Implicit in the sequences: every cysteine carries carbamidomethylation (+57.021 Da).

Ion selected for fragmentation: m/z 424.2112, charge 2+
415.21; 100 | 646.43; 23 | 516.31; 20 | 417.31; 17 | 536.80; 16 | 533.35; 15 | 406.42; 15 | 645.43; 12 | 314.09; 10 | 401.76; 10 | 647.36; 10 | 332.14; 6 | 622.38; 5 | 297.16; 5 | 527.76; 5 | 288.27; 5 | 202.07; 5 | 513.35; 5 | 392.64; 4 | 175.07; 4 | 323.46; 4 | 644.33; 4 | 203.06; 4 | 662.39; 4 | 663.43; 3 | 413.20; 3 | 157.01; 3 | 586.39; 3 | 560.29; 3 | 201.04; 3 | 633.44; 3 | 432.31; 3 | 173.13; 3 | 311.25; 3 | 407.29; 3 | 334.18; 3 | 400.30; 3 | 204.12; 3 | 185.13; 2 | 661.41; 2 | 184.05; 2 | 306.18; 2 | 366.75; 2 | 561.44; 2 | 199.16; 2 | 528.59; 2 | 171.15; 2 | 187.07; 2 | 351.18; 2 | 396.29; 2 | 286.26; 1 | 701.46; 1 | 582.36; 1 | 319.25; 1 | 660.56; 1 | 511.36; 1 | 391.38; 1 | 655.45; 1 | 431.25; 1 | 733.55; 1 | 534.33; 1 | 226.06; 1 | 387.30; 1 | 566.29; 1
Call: DSEVEIR
Posterior probability: 99%
Other candidates: none
PTMs: none; Intensity explained: 48%; Backbone bonds with an ion: 4 of 6; From protein: Protein RibT (ribT, P17622); Residues: 63-69; Observed mass: 846.408 Da; Order not fixed by the main ion series: D1-S2, I6-R7
Interpreted peaks: 415.21 = precursor-H2O++, 516.31 = y4, 417.31 = y3, 645.43 = y5, 314.09 = b3-H2O, 332.14 = b3, 288.27 = y2, 203.06 = b2, 413.20 = b4-H2O, 560.29 = b5, 400.30 = y3-NH3, 185.13 = b2-H2O

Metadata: The sample derives from Bacillus subtilis subsp. subtilis str. 168. The sample: strain: 168 trp+; material: cells; extract: trypsin digest; method: LTQ Orbitrap Elite, CID. Digested with trypsin. Peptides were fragmented with CID. The fragment scans are low resolution (about ±0.5 m/z).